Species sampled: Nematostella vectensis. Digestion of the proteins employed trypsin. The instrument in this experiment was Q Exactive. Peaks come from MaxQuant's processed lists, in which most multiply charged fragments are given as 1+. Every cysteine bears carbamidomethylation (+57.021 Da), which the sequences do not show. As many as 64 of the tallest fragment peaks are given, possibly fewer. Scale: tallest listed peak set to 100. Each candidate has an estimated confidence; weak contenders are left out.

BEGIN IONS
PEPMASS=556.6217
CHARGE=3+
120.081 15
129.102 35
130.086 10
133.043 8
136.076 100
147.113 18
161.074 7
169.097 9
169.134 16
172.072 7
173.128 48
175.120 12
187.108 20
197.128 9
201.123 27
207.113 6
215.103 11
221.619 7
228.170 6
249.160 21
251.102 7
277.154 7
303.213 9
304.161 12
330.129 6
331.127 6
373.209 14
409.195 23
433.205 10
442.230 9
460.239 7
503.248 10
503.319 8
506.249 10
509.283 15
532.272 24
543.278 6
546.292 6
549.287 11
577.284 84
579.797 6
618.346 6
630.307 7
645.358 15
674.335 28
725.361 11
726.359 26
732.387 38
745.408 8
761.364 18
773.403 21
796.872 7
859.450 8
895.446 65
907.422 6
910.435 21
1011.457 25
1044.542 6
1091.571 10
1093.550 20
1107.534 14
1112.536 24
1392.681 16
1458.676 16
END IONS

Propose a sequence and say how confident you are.
RHDPAPVYSLVEER [near certain, 99%]

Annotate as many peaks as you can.
136.076,imm Y
577.284,b5
895.446,y7
173.128,int SL-CO
732.387,y6
674.335,b6
201.123,int SL
532.272,y4
409.195,b3
773.403,b7
169.134,int PV-CO
645.358,y5
304.161,y2
175.120,y1
549.287,a5
433.205,y3
506.249,b4
1091.571,y9
503.248,b9-H2O²⁺
197.128,int PV
169.097,int PA
745.408,a7
251.102,int YS
546.292,y9²⁺

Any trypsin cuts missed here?
1, on the C-terminal side of R1.